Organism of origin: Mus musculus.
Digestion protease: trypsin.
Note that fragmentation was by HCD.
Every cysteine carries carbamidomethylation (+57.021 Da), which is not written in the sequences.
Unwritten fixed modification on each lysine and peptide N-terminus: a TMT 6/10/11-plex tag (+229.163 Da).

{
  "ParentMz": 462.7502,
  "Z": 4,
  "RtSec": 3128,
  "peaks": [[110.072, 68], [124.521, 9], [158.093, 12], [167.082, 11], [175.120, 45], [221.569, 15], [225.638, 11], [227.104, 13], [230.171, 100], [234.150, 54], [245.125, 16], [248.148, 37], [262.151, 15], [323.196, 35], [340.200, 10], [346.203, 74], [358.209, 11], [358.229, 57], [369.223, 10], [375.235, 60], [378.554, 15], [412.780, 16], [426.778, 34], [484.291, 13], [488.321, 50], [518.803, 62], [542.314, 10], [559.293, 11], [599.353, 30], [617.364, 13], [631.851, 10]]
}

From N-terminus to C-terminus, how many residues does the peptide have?
Length: 11 residues.

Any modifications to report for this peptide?
Yes, record phosphorylation on S5.

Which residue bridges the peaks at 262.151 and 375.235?
Here the gap is 113.084, a match for leucine or isoleucine (L/I) with its residue mass of 113.084.

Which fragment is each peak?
[(175.120, "y1 +R"), (262.151, "y2 +S"), (375.235, "y3 +L"), (488.321, "y4 +I"), (617.364, "y5 +E"), (358.229, "b1 +Q"), (248.148, "b2^2+ +H"), (426.778, "b3^2+ +K"), (484.291, "b4^2+ +D"), (323.196, "b4^3+"), (158.093, "y1-NH3"), (245.125, "y2-NH3"), (358.209, "y3-NH3"), (599.353, "y5-H2O"), (518.803, "b5-H3PO4^2+"), (631.851, "b7-H3PO4^2+"), (227.104, "internal-PE"), (110.072, "imm(H)"), (230.171, "whole tag")]

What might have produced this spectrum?
QHKDS[+79.9663]PEILSR [99%]

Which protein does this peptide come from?
Alsin (Als2, Q920R0), residues 1325 to 1335.

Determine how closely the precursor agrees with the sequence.
Theory gives m/z 462.7500; the error is then +0.5 ppm.